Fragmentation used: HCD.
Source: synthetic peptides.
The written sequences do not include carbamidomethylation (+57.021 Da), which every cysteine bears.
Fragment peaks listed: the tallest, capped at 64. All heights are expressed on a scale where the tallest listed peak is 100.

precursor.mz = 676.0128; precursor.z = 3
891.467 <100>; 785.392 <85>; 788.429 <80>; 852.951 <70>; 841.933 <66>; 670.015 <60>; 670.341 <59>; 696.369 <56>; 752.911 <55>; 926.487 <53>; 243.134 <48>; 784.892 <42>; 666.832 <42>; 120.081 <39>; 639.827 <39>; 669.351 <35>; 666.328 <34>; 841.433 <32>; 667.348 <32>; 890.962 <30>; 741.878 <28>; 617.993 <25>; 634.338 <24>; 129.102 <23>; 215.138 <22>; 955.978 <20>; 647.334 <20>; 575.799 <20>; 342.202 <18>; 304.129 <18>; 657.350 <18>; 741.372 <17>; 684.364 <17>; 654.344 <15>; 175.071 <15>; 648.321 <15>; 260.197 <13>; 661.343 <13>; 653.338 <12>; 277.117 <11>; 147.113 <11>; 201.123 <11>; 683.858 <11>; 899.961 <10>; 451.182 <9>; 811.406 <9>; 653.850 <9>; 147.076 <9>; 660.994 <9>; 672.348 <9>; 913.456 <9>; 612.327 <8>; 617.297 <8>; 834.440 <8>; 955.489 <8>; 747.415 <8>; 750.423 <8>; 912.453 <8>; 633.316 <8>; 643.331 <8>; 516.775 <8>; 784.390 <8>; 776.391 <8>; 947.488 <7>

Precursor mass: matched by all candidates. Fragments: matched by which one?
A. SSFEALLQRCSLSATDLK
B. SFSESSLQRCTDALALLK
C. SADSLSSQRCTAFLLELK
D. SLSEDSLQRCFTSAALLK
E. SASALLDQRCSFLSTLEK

Final answer: A, SSFEALLQRCSLSATDLK. b and y ions matched to peaks: 13 for A, 5 for B, 2 for C, 4 for D and 2 for E.

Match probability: 0.99
Interpreted peaks:
788.429 y14^2+
852.951 y15^2+
670.015 precursor-H2O^3+
670.341 precursor-NH3^3+
696.369 y12^2+
752.911 y13^2+
926.487 y16^2+
120.081 immonium F
639.827 y11^2+
617.993 y16^3+
634.338 y6
129.102 y1-H2O
575.799 y10^2+
304.129 b3-H2O
175.071 b2
260.197 y2
277.117 int FE
147.113 y1
201.123 int SL
451.182 b4
147.076 a2
617.297 b6-H2O
516.775 b9^2+